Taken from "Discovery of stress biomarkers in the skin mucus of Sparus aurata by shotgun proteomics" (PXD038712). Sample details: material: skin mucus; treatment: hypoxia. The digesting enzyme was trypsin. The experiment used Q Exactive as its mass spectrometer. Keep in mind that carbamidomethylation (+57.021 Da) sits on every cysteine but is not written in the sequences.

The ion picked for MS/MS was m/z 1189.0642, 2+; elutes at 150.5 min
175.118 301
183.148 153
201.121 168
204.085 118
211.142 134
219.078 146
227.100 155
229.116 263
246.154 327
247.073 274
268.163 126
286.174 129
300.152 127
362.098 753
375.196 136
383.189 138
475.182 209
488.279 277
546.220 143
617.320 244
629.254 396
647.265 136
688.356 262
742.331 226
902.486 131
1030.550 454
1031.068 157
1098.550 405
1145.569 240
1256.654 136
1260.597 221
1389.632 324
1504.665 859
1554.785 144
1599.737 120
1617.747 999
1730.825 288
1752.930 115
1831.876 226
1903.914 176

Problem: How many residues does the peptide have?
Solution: A total of 21 residues.

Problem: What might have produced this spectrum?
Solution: DMDLATILDEDDQTLAELEAR
Confidence: 90%
Other contenders: n/a

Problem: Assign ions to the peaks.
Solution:
mz,ion
1617.747,y14
1504.665,y13
362.098,b3
1030.550,y9
629.254,b6-H2O
246.154,y2
1389.632,y12
175.118,y1
1730.825,y15
488.279,y4
247.073,b2
229.116,internal-DL
688.356,y6
617.320,y5
1145.569,y10
742.331,b7-H2O
1831.876,y16
1260.597,y11
475.182,b4
201.121,internal-DL-CO
219.078,a2
546.220,b5
375.196,y3
647.265,b6
902.486,y8
286.174,internal-LAT
300.152,internal-DLA
268.163,internal-LAT-H2O
1599.737,y14-H2O

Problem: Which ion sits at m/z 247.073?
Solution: Assignment for m/z 247.073: b2, i.e. the first 2 residues (DM), charge 1+.

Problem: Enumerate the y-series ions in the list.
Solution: y1, y2, y3, y4, y5, y6, y8, y9, y10, y11, y12, y13, y14, y15 and y16.

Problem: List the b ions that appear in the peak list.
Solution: b2, b3, b4, b5 and b6.